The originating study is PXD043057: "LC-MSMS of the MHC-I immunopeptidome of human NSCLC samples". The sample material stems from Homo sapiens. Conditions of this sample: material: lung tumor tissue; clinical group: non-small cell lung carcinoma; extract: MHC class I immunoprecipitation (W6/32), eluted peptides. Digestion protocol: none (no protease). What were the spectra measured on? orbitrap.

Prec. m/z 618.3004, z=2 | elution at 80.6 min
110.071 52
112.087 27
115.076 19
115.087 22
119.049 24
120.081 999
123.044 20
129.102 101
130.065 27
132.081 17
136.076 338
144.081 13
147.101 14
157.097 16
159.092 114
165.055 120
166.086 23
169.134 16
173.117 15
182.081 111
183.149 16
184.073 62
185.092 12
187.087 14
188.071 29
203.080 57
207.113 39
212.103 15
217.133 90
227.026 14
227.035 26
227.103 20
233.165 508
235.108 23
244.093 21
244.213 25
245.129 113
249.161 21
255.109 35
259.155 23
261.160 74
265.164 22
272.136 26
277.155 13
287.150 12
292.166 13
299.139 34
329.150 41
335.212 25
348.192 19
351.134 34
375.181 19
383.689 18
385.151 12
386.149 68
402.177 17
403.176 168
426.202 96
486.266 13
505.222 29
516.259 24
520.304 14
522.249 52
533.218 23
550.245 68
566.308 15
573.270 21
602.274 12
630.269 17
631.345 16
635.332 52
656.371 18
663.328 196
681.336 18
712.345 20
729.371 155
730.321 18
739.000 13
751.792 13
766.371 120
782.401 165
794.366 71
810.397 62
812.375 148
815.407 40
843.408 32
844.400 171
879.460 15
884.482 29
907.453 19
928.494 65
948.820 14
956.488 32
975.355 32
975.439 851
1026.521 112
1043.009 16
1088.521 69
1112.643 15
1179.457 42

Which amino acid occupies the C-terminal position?
It is tyrosine (Y).

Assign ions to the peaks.
182.081: y1 +Y, 329.150: y2 +F, 426.202: y3 +P, 573.270: y4 +F, 729.371: y5 +R, 844.400: y6 +D, 975.439: y7 +M, 1088.521: y8 +I, 261.160: b2 +FI, 663.328: b5 +MDR, 810.397: b6 +F, 907.453: b7 +P, 712.345: y5-NH3, 233.165: a2, 635.332: a5, 782.401: a6, 879.460: a7, 217.133: internal-FP-CO, 245.129: internal-FP, 272.136: internal-DR, 403.176: internal-MDR, 516.259: internal-IMDR, 550.245: internal-MDRF, 112.087: immonium R-NH3, 120.081: immonium F, 136.076: immonium Y

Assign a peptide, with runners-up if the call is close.
FIMDRFPFY - 99%

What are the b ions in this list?
b2, b5, b6 and b7.

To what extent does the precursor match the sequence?
With a calculated m/z of 618.2995, the error comes to +1.4 ppm.